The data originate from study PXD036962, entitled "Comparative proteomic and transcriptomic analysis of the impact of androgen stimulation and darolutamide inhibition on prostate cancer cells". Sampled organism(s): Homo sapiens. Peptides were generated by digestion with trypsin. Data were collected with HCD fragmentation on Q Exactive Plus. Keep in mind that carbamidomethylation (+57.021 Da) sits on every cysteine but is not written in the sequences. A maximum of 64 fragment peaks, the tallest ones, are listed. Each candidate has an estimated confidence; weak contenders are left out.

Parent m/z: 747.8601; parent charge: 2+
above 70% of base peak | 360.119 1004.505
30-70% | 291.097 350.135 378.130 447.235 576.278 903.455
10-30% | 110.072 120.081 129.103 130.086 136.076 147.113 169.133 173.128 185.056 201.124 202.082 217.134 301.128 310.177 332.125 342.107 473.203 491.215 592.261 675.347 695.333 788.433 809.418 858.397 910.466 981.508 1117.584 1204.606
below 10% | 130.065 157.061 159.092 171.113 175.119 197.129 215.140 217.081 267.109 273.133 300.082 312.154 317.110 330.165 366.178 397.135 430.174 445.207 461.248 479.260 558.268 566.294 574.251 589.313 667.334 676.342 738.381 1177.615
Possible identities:
- [Formyl]-FDSLTDLVEHYK, 90%
Modified residues: formylation on the N-terminus
Precursor error: +1.2 ppm
Explained intensity: 74%
Cleavages seen: 10 of 11
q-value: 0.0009
Source protein: Tyrosine-protein phosphatase non-receptor type 11 (PTPN11, Q06124)
Protein positions: 187-198
Species: Homo sapiens
Precursor neutral mass: 1493.706 Da
Order not fixed by the main ion series: F1-D2
Assigned peaks: immonium H (110.072) | immonium F (120.081) | y1-H2O (129.103) | y1-NH3 (130.086) | immonium Y (136.076) | y1 (147.113) | internal SL-CO (173.128) | internal LT-H2O (197.129) | internal SL (201.124) | internal LT (215.140) | internal TD (217.081) | internal EH (267.109) | internal HY-CO (273.133) | b2 (291.097) | internal HY (301.128) | y2 (310.177) | internal LTD-H2O (312.154) | internal LTD (330.165) | a3 (350.135) | b3-H2O (360.119) | internal VEH (366.178) | b3 (378.130) | internal EHY (430.174) | y3 (447.235) | b4-H2O (473.203) | internal LVEH (479.260) | b4 (491.215) | y4-H2O (558.268) | b5-H2O (574.251) | y4 (576.278) | b5 (592.261) | y5 (675.347) | y6 (788.433) | y7 (903.455) | y8 (1004.505) | y9 (1117.584)